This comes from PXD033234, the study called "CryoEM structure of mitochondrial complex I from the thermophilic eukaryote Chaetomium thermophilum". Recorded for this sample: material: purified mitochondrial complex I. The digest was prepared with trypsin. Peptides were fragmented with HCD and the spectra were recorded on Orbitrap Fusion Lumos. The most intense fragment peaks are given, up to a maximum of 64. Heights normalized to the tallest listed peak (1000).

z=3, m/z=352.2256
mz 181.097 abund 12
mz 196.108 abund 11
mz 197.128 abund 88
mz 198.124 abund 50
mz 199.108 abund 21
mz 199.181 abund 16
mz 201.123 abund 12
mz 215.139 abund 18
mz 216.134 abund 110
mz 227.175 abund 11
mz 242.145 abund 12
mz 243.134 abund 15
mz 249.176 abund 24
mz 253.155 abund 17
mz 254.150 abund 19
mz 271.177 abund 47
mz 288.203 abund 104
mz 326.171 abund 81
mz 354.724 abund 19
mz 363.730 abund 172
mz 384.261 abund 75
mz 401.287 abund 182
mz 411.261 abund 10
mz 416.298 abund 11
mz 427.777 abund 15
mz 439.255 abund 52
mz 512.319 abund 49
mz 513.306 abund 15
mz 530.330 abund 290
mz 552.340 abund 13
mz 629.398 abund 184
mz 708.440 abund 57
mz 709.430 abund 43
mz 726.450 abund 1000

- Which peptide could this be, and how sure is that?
  LSKPVELLR (prob. 99%)

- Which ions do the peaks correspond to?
  - 197.128: int PV
- 198.124: int SK-H2O
- 199.181: int LL-CO
- 201.123: b2
- 215.139: int EL-CO
- 216.134: int SK
- 227.175: int LL
- 243.134: int EL
- 271.177: y2-NH3
- 288.203: y2
- 326.171: int PVE
- 354.724: y6-H2O++
- 363.730: y6++
- 384.261: y3-NH3
- 401.287: y3
- 427.777: y7++
- 439.255: int PVEL
- 512.319: y4-H2O
- 513.306: y4-NH3
- 530.330: y4
- 552.340: int PVELL
- 629.398: y5
- 708.440: y6-H2O
- 709.430: y6-NH3
- 726.450: y6

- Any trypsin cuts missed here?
  It has none.

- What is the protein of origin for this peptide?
  Cholesterol oxidase (CTHT_0027980, G0S7F7, Chaetomium thermophilum), residues 109 to 117.

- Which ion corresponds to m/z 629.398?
  m/z 629.398 is due to y5, that is, the last 5 residues (VELLR), charge 1+.

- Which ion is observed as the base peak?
  Peak at m/z 726.450, assigned y6: the last 6 residues (PVELLR), charge 1+.